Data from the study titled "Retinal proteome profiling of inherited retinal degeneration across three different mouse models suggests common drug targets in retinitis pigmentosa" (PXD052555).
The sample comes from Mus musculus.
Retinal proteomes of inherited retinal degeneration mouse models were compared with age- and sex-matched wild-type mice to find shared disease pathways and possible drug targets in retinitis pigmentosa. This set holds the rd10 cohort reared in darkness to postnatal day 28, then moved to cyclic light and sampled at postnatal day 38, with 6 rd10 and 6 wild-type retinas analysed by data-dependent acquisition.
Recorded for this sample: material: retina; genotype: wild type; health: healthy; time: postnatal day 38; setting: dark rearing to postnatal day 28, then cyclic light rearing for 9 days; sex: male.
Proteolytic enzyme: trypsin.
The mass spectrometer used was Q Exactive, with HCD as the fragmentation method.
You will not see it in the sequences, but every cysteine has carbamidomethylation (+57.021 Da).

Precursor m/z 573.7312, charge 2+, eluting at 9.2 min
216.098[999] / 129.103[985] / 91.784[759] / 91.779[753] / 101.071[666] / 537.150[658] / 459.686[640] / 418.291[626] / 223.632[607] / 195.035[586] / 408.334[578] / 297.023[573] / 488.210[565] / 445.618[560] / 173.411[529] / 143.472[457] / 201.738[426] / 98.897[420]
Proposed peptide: KGSCPCPPED
Estimated confidence: about even, 60%
Next best: none close
Neutral mass: 1145.448 Da
Fragment matches: no assignments